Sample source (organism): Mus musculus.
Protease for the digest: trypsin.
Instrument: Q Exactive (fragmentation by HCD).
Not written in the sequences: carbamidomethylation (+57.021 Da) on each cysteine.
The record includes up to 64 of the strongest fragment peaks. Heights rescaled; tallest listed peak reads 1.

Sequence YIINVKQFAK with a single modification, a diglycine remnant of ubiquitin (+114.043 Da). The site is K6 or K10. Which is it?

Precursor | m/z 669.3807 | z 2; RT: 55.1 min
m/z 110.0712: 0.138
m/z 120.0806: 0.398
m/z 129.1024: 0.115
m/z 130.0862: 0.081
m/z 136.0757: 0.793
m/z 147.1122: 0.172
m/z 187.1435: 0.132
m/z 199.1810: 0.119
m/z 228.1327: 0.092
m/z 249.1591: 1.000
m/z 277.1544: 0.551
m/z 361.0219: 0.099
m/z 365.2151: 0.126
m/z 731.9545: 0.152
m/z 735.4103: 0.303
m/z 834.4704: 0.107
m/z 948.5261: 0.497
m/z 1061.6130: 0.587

y1 at 147.1122 and y3 at 365.2151 can be explained by K6 but not by K10. The modification is assigned to K6: YIINVK(gg)QFAK.

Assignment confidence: 99%
Fragment ions: 120.0806 (immonium F) | 129.1024 (y1-H2O) | 130.0862 (y1-NH3) | 136.0757 (immonium Y) | 147.1122 (y1) | 228.1327 (int. IN) | 249.1591 (a2) | 277.1544 (b2) | 365.2151 (y3) | 735.4103 (y5) | 834.4704 (y6) | 948.5261 (y7) | 1061.6130 (y8)